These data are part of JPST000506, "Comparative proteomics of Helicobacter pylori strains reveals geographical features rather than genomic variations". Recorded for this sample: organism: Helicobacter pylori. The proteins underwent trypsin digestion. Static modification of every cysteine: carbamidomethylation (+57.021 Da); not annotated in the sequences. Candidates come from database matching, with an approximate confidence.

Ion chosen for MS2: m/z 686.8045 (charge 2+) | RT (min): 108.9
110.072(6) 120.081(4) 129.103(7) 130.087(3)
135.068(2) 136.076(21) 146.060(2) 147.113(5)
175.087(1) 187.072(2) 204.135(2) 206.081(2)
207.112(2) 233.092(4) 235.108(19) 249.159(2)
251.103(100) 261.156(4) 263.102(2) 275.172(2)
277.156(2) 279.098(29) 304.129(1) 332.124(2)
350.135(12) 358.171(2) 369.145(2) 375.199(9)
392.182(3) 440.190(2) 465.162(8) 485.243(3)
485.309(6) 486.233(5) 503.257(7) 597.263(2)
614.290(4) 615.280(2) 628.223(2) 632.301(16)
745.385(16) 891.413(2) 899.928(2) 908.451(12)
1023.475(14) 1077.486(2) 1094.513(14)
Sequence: DYADYLEQNNK
Est. probability: 0.99
Modifications: none
Chemical formula: C59H85N15O23
Cleavages seen: 9 of 10
Peak assignments: y1-H2O+ (129.10), y1-NH3+ (130.09), imm. Y (136.08), y1+ (147.11), internal-AD (187.07), internal-YA-CO (207.11), internal-YA (235.11), internal-YL-CO (249.16), a2+ (251.10), y2+ (261.16), internal-YL (277.16), b2+ (279.10), b3-H2O+ (332.12), b3+ (350.14), y3-NH3+ (358.17), y3+ (375.20), internal-DYL (392.18), b4+ (465.16), y4-H2O+ (485.24), y4-NH3+ (486.23), y4+ (503.26), y5-H2O+ (614.29), y5-NH3+ (615.28), b5+ (628.22), y5+ (632.30), y6+ (745.39), y7-NH3+ (891.41), y7+ (908.45), y8+ (1023.48), y9-NH3+ (1077.49), y9+ (1094.51)